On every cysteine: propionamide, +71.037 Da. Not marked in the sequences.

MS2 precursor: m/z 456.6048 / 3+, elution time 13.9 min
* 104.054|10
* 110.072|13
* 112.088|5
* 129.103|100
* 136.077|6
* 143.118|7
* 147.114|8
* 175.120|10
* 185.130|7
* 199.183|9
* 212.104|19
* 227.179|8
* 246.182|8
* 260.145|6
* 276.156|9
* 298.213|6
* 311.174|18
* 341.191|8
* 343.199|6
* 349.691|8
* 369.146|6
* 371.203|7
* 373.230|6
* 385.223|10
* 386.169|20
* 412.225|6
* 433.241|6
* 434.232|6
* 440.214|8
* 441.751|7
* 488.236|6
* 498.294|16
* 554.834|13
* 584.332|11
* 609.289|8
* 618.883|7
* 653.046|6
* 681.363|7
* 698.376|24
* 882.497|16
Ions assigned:
m/z 104.054: imm(M)
m/z 110.072: imm(H)
m/z 112.088: imm(R-NH3)
m/z 129.103: y1-H2O
m/z 147.114: y1
m/z 260.145: b2
m/z 298.213: int ILA
m/z 349.691: y6^2+
m/z 373.230: b3
m/z 433.241: y8-NH3^2+
m/z 441.751: y8^2+
m/z 498.294: y9^2+
m/z 554.834: y10^2+
m/z 584.332: y5
m/z 618.883: y11^2+
m/z 698.376: y6
m/z 882.497: y8
Putative peptide: MKILAINGSHRK, confident, 99%
PTMs: none; Precursor mass error: +4.3 ppm; Share of listed intensity explained: 56%; Bonds covered: 7 of 11; Source protein: Flavodoxin family protein (GFC01_00905, A0A6N7ILK0); Protein positions: 1-12; Observed mass: 1366.793 Da; Stretches of unproven order: A5-I6, G8-R11

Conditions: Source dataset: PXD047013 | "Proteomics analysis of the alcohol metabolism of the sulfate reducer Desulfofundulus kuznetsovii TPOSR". The sample under study is from Desulfofundulus sp. TPOSR. Sample conditions: strain: TPOSR (DSM 110707); genome: GCF_011393055.1; material: cells; treatment: lactate (20 mM) as electron donor; time: mid-exponential phase. enzyme=trypsin. Acquisition details: instrument Orbitrap Exploris 480, fragmentation HCD.